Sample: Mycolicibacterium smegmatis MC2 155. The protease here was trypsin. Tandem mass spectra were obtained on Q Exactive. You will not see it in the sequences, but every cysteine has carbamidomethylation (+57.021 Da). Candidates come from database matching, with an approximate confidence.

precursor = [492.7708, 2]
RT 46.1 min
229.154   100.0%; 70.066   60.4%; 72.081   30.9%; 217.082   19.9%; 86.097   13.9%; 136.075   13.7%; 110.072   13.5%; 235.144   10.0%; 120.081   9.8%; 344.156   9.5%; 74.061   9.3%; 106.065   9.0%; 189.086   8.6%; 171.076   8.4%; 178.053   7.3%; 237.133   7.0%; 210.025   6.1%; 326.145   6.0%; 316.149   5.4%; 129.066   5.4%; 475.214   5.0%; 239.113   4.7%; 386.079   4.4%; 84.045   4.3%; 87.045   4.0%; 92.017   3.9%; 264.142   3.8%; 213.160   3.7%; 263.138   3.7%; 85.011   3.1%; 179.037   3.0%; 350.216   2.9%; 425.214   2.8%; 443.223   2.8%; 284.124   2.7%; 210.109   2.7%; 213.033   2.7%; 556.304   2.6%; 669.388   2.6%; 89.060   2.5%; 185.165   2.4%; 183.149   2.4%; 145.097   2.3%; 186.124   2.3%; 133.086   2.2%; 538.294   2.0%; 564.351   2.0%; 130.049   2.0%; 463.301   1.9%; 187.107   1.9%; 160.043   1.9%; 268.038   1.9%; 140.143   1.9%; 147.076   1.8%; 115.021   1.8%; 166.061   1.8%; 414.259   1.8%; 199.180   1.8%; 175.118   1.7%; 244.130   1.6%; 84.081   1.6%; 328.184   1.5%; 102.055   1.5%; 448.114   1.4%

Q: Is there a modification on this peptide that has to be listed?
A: Modifications to report: none.

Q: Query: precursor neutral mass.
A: The m/z less the proton mass (1.00728), all multiplied by 2, is 983.527 Da.

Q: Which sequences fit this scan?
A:
1. TDVLIVHTS, 99%

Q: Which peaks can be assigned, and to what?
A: 72.081 (V immonium), 74.061 (a1), 86.097 (L/I immonium), 110.072 (H immonium), 189.086 (a2), 217.082 (b2), 316.149 (b3), 326.145 (y3-H2O), 328.184 (int. DVL), 344.156 (y3), 350.216 (int. IVH), 425.214 (y4-H2O), 443.223 (y4), 463.301 (int. LIVH), 538.294 (y5-H2O), 556.304 (y5), 669.388 (y6)

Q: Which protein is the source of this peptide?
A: UspA domain protein (MSMEI_3722, I7GAK0), residues 139 to 147.